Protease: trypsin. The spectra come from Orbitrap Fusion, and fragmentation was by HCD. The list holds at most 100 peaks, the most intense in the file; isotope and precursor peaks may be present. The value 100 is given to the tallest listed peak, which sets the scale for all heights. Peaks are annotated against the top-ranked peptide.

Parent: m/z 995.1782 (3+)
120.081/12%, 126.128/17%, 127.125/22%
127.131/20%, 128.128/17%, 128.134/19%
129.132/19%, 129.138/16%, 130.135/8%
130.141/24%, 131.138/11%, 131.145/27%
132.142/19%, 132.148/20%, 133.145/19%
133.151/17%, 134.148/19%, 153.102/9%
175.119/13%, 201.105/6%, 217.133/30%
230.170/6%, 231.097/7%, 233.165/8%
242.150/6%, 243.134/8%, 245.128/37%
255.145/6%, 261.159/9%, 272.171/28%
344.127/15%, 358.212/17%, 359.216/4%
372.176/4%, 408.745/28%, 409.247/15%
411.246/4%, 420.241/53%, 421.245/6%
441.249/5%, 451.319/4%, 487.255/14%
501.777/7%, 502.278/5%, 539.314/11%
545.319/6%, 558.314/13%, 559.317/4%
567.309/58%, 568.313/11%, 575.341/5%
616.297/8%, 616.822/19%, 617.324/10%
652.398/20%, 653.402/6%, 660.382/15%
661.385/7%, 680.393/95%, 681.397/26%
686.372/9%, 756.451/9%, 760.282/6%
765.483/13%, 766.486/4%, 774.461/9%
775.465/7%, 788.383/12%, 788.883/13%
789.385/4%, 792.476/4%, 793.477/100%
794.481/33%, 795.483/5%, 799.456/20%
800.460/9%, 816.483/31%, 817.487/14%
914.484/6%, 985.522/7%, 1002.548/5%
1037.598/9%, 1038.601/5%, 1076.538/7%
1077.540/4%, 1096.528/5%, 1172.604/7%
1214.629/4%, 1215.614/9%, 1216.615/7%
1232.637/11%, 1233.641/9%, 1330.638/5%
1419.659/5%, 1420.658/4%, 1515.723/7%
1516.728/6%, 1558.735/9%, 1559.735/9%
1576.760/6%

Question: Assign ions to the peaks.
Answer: [(175.12, "y1 +R"), (272.17, "y2 +P"), (575.34, "y4 +FR"), (816.48, "y6 +LQ"), (408.75, "y6²⁺"), (1002.55, "y8 +AD"), (501.78, "y8²⁺"), (1232.64, "y10 +TE"), (616.82, "y10²⁺"), (788.38, "y13²⁺ +PMD"), (420.24, "b1 +(tmtpro)-D"), (567.31, "b2 +F"), (680.39, "b3 +L"), (793.48, "b4 +L"), (1037.60, "b6 +PF"), (255.15, "y2-NH3"), (411.25, "y3-NH3"), (558.31, "y4-NH3"), (686.37, "y5-NH3"), (799.46, "y6-NH3"), (914.48, "y7-NH3"), (985.52, "y8-NH3"), (1214.63, "y10-H2O"), (1215.61, "y10-NH3"), (1330.64, "y11-NH3"), (1558.74, "y13-NH3"), (539.31, "a2"), (652.40, "a3"), (765.48, "a4"), (217.13, "int. PF-CO"), (231.10, "int. TE"), (233.17, "int. FL-CO"), (242.15, "int. LQ"), (243.13, "int. LE"), (245.13, "int. PF"), (261.16, "int. FL"), (344.13, "int. PMD"), (358.21, "int. LPF"), (372.18, "int. LEE"), (487.26, "int. PFLE"), (545.32, "int. LQFR"), (616.30, "int. PFLEE"), (120.08, "immonium F"), (126.13, "tag reporter"), (127.13, "tag reporter"), (127.13, "tag reporter"), (128.13, "tag reporter"), (128.13, "tag reporter"), (129.13, "tag reporter"), (129.14, "tag reporter"), (130.14, "tag reporter"), (130.14, "tag reporter"), (131.14, "tag reporter"), (131.15, "tag reporter"), (132.14, "tag reporter"), (132.15, "tag reporter"), (133.15, "tag reporter"), (133.15, "tag reporter"), (134.15, "tag reporter"), (359.22, "int. LPF isotope"), (409.25, "y6²⁺ isotope"), (421.25, "b1 isotope"), (502.28, "y8²⁺ isotope"), (559.32, "y4-NH3 isotope"), (568.31, "b2 isotope"), (617.32, "y10²⁺ isotope"), (653.40, "a3 isotope"), (681.40, "b3 isotope"), (766.49, "a4 isotope"), (788.88, "y13²⁺ isotope"), (789.39, "y13²⁺ 2nd isotope"), (794.48, "b4 isotope"), (795.48, "b4 2nd isotope"), (800.46, "y6-NH3 isotope"), (817.49, "y6 isotope"), (1038.60, "b6 isotope"), (1216.62, "y10-NH3 isotope"), (1233.64, "y10 isotope"), (1559.74, "y13-NH3 isotope")]

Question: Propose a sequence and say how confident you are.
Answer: (tmtpro)-DFLLPFLEEPMDTEADLQFRPR
Confidence: high, 99%

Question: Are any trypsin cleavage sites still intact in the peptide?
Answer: Missed sites: 0.